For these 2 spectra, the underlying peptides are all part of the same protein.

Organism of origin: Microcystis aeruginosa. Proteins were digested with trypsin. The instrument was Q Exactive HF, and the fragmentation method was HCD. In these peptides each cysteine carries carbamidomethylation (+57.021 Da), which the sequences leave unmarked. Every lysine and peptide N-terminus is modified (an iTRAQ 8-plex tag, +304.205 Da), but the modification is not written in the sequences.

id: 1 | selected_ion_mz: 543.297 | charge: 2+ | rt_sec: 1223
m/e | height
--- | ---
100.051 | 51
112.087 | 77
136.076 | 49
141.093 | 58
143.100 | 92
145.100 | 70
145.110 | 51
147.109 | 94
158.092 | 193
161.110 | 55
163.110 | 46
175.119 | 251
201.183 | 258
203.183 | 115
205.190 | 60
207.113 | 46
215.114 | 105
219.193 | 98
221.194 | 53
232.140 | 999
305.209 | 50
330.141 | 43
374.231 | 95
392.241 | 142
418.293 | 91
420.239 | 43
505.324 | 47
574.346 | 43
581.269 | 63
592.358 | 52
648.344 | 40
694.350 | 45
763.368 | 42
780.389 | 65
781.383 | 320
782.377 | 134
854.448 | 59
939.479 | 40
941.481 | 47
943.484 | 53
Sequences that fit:
- SISFDGR - secure
Annotated peaks: R-NH3 immonium (112.087), y1-NH3 (158.092), y1 (175.119), y2-NH3 (215.114), y2 (232.140), y3-NH3 (330.141), b1 (392.241), b2 (505.324), b3-H2O (574.346), y5 (581.269), b3 (592.358), y6 (694.350), b5 (854.448)

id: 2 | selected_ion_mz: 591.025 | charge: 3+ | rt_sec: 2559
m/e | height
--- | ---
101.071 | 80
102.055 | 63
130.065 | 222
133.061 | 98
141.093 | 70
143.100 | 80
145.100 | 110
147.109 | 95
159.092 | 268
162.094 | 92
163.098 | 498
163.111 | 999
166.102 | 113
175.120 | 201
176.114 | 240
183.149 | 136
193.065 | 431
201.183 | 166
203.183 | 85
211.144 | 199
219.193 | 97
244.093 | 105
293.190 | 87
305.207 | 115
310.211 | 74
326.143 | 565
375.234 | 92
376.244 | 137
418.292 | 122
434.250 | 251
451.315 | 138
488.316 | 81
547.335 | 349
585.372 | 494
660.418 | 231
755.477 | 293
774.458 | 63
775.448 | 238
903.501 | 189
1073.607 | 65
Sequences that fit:
- ELIDQLGIPLVTR - secure
Annotated peaks: Q immonium (101.071), E immonium (102.055), y1 (175.120), y5 2+ (293.190), int(PLV) (310.211), y3 (375.234), b1 (434.250), y4 (488.316), b2 (547.335), y5 (585.372), b3 (660.418), y7 (755.477), b4 (775.448), b5 (903.501), b7 (1073.607)

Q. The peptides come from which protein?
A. Polyribonucleotide nucleotidyltransferase (pnp, B0JYC3).

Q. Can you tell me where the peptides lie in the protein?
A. SISFDGR (7-13), ELIDQLGIPLVTR (219-231).

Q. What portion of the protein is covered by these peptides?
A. The covered part amounts to 20 of 717 residues (3%).